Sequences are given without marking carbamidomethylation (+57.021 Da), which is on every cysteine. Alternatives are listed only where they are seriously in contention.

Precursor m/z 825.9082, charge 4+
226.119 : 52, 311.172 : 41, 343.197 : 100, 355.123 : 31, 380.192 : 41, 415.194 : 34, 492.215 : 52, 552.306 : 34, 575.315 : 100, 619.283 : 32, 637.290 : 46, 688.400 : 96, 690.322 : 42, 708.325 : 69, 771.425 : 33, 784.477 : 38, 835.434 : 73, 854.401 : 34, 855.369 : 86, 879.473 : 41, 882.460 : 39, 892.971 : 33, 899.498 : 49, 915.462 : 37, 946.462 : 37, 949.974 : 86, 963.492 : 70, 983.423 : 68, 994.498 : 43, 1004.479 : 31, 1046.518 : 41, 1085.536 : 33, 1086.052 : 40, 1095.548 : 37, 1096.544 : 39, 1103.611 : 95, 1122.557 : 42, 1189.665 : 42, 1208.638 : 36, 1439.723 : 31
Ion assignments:
y5 575.315
y6 688.400
y7 835.434
y8 963.492
y19 2+ 1086.052
b3 380.192
b5 637.290
b6 708.325
b7 855.369
b8 983.423
b8 2+ 492.215
b17 2+ 1004.479
y8-CH4SO 899.498
y8-NH3 946.462
b5-H2O 619.283
b6-H2O 690.322
Match: ELHEQAM[Oxidation]QFGQLLTHLDTTQQM[Oxidation]INNSLK, probability 90%
Mass error: +3.7 ppm
Share of listed intensity explained: 47%
Cleavages seen: 11 of 27
Taxon: Danio rerio
Observed mass: 3299.604 Da

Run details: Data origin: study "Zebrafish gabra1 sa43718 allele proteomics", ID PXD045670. The sample was prepared from Danio rerio. The sample: material: whole brain homogenate. The proteins underwent trypsin digestion. The instrument in this experiment was Q Exactive.